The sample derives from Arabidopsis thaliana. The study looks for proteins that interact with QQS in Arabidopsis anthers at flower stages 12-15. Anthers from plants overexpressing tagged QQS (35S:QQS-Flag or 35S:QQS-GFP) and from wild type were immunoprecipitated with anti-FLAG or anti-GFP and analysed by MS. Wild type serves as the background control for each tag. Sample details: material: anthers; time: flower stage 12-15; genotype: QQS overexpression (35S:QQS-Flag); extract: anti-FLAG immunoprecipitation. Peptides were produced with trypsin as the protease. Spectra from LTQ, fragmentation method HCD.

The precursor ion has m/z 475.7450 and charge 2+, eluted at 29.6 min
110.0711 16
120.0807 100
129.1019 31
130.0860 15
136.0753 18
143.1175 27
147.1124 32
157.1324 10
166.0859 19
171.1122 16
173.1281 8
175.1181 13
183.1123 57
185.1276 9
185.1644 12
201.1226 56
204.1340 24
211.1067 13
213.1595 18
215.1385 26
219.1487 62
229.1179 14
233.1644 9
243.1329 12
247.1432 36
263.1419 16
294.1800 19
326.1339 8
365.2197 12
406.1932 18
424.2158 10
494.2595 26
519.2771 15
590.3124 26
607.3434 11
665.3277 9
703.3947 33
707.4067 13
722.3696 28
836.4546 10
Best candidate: EVDIEAFK
Confidence: 99%
Elemental formula: C43H67N9O15
Calculated mass: 949.4757 Da
Share of listed intensity explained: 43%
Cleavages seen: 6 of 7
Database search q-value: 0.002
Order not shown by the fragments: E1-V2
Labelled peaks:
- 120.0807: F immonium
- 129.1019: y1-H2O
- 130.0860: y1-NH3
- 147.1124: y1
- 201.1226: a2
- 211.1067: b2-H2O
- 229.1179: b2
- 294.1800: y2
- 326.1339: b3-H2O
- 365.2197: y3
- 494.2595: y4
- 590.3124: y5-NH3
- 607.3434: y5
- 722.3696: y6